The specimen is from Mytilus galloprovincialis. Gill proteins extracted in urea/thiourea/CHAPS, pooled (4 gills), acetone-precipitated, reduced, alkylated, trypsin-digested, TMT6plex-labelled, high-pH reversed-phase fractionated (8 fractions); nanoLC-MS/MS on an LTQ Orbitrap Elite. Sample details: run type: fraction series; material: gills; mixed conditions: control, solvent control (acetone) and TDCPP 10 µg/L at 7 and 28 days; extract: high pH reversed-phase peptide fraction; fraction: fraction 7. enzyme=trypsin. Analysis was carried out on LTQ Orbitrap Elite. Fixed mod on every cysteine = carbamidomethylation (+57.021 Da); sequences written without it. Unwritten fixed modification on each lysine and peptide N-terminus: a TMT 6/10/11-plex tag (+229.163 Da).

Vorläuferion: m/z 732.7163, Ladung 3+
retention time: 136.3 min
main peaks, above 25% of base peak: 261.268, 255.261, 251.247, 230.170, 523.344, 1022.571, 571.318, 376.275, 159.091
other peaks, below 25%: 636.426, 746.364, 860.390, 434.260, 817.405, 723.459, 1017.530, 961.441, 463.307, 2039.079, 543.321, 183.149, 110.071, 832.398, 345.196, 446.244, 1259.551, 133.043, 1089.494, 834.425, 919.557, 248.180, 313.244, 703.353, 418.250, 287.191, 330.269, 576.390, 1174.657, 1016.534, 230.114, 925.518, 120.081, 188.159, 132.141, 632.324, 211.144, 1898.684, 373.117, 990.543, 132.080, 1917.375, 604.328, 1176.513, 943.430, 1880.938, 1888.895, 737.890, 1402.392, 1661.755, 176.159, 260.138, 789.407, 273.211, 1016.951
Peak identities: 376.275 = y1 | 523.344 = y2 | 636.426 = y3 | 919.557 = y5 | 287.191 = b1 | 434.260 = b2 | 571.318 = b3 | 860.390 = b5 | 961.441 = b6 | 1089.494 = b7 | 943.430 = b6-H2O | 543.321 = a3 | 832.398 = a5 | 110.071 = imm(H) | 120.081 = imm(F) | 133.043 = imm(C(cam)) | 159.091 = imm(W) | 230.170 = cleaved tag
Best candidate: GFHCETQSTWPIFK
Est. probability: 0.99
Mods: only the fixed ones | Theoretical neutral mass: 2195.1239 Da | Source protein: Eukaryotic translation initiation factor 3 subunit B (MGAL_10B008945, A0A8B6GEQ8) | Location: 297-310 | Protein's organism: Mytilus galloprovincialis
Looks chimeric with: DTWNAKPSDFLSK, charge 3, m/z 732.75; its peaks: 446.244 = b2 | 463.307 = y2 | 576.390 = y3 | 632.324 = b3 | 723.459 = y4 | 746.364 = b4 | 817.405 = b5 | 925.518 = y6 | 1022.571 = y7 | 1174.657 = b6